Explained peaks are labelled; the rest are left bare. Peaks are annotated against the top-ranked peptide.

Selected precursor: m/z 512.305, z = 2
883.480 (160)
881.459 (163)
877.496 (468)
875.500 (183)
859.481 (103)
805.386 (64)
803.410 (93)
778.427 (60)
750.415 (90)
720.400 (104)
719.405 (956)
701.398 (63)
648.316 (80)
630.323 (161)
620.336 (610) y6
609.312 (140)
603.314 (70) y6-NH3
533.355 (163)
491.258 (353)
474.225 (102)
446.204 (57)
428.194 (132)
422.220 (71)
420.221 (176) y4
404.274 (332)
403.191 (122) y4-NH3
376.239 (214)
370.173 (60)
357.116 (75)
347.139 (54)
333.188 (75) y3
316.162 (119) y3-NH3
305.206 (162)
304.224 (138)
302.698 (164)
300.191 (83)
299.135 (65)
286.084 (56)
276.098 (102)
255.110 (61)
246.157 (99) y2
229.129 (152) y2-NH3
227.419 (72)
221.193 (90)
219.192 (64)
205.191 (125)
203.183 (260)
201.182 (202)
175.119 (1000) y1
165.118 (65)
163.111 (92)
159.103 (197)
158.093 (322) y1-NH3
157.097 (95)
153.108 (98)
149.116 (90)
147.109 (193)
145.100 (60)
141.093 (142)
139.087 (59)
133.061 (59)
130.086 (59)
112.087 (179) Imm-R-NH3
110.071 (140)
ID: [+304.2054]-VVTSSAR, 85% or [+304.2054]-VSVSTAR, 15%
The evidence is split between these peptides.
Modified residues: an iTRAQ 8-plex tag on the N-terminus | Monoisotopic mass: 1022.6027 Da | Matched intensity: 28% | Backbone bonds with an ion: 5 of 6 | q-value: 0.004 | Protein: Protein O-mannosyl-transferase TMTC1 (TMTC1, A0A452FNR0) | Location: 2-8 | Protein's organism: Capra hircus | Order not shown by the fragments: V2-T3

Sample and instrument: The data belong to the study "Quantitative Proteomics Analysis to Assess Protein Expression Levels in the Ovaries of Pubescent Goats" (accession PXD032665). Source organism: Capra hircus. Sample conditions: strain: Anhui white goat; material: ovary; itraq mix: prepubertal and pubertal ovaries. The proteins were cleaved with trypsin. The mass spectrometer used for acquisition was Q Exactive HF.